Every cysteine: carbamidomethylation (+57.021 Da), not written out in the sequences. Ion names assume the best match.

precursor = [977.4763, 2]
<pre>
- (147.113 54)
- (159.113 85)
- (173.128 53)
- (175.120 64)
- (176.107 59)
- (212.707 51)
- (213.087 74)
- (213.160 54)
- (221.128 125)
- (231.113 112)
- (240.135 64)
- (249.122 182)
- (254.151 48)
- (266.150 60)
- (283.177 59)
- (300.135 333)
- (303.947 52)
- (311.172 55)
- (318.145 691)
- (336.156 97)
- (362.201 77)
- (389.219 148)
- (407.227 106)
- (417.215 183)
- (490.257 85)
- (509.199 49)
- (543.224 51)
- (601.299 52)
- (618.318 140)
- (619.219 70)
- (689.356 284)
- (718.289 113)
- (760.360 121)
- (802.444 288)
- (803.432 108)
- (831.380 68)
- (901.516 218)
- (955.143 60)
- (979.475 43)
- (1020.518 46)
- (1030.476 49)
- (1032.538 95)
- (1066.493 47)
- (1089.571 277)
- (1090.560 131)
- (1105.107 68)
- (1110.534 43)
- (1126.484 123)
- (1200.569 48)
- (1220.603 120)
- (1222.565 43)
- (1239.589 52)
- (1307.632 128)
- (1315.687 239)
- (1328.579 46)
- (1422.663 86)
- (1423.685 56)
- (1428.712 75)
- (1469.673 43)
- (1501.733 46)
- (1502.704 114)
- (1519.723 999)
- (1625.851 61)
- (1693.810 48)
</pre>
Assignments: 147.113 (y1), 362.201 (y3), 490.257 (y4), 618.318 (y5), 689.356 (y6), 802.444 (y7), 901.516 (y8), 1032.538 (y9), 1089.571 (y10), 1220.603 (y11), 1307.632 (y12), 1422.663 (y13), 1519.723 (y14), 760.360 (y14++), 249.122 (b2), 336.156 (b3), 601.299 (y5-NH3), 1501.733 (y14-H2O), 1502.704 (y14-NH3), 231.113 (b2-H2O), 318.145 (b3-H2O), 417.215 (b4-H2O), 221.128 (a2), 213.087 (int. PD), 213.160 (int. VL), 619.219 (int. PDSMGM)
Call: FTSVPDSMGMVLAQQNTK - firm
Precursor error: +2.3 ppm; Intensity explained: 62%; Bonds covered: 15 of 17; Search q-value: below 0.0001; Residues the ladder does not order: F1-T2, N16-T17

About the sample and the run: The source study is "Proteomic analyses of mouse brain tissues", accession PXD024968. Organism: Mus musculus. Peptides were generated by digestion with trypsin. The mass spectrometer used was Q Exactive HF, with HCD as the fragmentation method.